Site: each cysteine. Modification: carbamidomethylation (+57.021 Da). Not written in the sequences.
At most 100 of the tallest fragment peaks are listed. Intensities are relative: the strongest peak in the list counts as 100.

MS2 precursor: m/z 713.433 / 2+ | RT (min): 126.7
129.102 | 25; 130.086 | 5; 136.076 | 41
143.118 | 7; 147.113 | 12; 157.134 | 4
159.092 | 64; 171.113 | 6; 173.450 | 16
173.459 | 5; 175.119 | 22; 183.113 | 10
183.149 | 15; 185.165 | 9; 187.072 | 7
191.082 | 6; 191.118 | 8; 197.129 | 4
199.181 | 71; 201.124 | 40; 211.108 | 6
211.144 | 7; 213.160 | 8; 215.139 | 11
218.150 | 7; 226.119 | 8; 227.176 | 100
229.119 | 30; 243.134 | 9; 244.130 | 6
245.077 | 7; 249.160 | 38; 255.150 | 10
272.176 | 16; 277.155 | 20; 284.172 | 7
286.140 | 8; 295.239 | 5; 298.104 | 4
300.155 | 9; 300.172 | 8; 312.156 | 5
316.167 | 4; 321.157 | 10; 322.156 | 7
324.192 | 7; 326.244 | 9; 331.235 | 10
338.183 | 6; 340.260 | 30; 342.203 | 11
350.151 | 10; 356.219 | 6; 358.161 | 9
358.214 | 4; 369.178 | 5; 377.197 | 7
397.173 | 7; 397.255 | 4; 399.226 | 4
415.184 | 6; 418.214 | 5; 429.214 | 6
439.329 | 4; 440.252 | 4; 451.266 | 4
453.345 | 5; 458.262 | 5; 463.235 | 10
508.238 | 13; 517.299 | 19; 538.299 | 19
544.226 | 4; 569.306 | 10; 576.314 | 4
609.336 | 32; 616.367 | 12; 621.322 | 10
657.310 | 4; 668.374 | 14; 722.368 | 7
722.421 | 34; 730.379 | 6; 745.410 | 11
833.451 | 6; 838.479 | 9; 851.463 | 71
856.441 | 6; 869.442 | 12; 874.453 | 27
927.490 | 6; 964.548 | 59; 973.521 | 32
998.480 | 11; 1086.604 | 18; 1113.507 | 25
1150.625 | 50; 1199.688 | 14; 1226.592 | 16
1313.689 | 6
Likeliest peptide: ILLLVEEVGELAK [99%]
PTMs: none; Molecular formula: C66H116N14O20; Theoretical neutral mass: 1424.8490 Da; Matched intensity: 36%; Bond coverage: 10 of 12; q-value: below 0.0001; Source protein: MazG nucleotide pyrophosphohydrolase domain protein (HMPREF0397_1625, D5REJ0); Protein positions: 43-55; Species: Fusobacterium nucleatum
Ion assignments:
ion	m/z
y(1)-H2O	129.102
y(1)-NH3	130.086
y(1)	147.113
a(2)	199.181
y(2)-NH3	201.124
y(2)	218.150
b(2)	227.176
EVG internal	286.140
GEL internal	300.155
y(6)-NH3++	300.172
LVE-H2O internal	324.192
LLV internal	326.244
y(3)	331.235
b(3)	340.260
LVE internal	342.203
VEE internal	358.161
VGEL internal	399.226
EEVG internal	415.184
y(8)-NH3++	429.214
LLLV internal	439.329
b(4)	453.345
y(5)	517.299
y(6)	616.367
y(7)	745.410
y(8)-H2O	856.441
y(8)	874.453
y(9)	973.521
y(10)	1086.604
y(11)	1199.688
Likely co-fragmented peptide: IYWLELASIYR, charge 2, m/z 713.89; its peaks: y(1) 175.119, b(2) 277.155, y(2) 338.183, y(3) 451.266, b(3) 463.235, y(4) 538.299, y(5) 609.336, y(6) 722.421, y(7) 851.463, y(8) 964.548, y(9) 1150.625, y(10) 1313.689

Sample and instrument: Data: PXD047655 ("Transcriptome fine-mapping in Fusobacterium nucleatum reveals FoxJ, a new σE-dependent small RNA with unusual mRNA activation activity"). The biological source of the sample is Fusobacterium nucleatum subsp. nucleatum ATCC 23726. Sample details: strain: ATCC 23726; material: cells; genome: NZ_CP028109.1. Cleavage enzyme: trypsin. Instrument and fragmentation method: Orbitrap Fusion, HCD.